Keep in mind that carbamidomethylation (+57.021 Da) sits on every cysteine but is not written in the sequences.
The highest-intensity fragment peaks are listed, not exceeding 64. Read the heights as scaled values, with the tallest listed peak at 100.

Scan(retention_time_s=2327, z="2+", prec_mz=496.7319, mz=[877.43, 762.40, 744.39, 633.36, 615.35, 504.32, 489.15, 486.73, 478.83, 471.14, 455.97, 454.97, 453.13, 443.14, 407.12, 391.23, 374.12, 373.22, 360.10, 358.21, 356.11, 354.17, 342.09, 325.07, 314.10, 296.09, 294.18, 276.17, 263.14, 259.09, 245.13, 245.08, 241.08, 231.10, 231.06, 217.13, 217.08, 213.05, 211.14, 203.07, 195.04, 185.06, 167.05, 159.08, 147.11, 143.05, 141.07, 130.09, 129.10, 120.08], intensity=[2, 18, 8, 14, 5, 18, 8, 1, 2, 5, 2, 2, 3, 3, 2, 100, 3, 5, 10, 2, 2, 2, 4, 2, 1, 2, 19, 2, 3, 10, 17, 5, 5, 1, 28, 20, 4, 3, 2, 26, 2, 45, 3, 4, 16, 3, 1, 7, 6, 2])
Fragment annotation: 147.11 y1, 294.18 y2, 391.23 y3, 504.32 y4, 633.36 y5, 762.40 y6, 877.43 y7, 231.06 b2, 360.10 b3, 489.15 b4, 129.10 y1-H2O, 130.09 y1-NH3, 276.17 y2-H2O, 373.22 y3-H2O, 615.35 y5-H2O, 744.39 y6-H2O, 213.05 b2-H2O, 342.09 b3-H2O, 471.14 b4-H2O, 203.07 a2, 211.14 int(IP), 217.08 int(DE-CO), 217.13 int(PF-CO), 231.10 int(EE-CO), 241.08 int(EE-H2O), 245.08 int(DE), 245.13 int(PF), 259.09 int(EE), 356.11 int(DEE-H2O), 358.21 int(IPF), 374.12 int(DEE), 120.08 F immonium
Likeliest peptide: DDEEIPFK
Probability correct: 0.99
Close rivals: -
Formula: C44H65N9O17 | Calculated monoisotopic mass: 991.4498 Da | Error: -0.6 ppm | Matched intensity: 82% | Observed mass: 991.449 Da

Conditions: The biological material was derived from Homo sapiens. The peptide ions were fragmented by HCD.